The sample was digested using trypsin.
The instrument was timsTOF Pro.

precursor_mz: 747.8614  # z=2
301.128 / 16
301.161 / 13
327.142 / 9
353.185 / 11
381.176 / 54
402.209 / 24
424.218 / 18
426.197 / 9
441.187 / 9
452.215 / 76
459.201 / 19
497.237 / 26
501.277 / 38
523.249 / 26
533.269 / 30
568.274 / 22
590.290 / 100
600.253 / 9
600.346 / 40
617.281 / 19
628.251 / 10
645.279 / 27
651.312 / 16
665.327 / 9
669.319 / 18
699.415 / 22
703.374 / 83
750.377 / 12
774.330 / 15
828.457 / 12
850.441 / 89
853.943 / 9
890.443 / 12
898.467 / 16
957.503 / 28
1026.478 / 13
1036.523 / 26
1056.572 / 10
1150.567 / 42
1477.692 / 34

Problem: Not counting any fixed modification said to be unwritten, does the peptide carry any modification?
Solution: No.

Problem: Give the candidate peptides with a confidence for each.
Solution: {"ASWNWFLGSAEAR": "confident"}

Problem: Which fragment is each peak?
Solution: 533.269 y5, 590.290 y6, 703.374 y7, 850.441 y8, 1036.523 y9, 1150.567 y10, 459.201 b4, 645.279 b5, 327.142 b3-H2O, 441.187 b4-H2O, 628.251 b5-NH3, 774.330 b6-H2O, 617.281 a5, 301.128 int WN

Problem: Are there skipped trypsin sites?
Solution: There are none.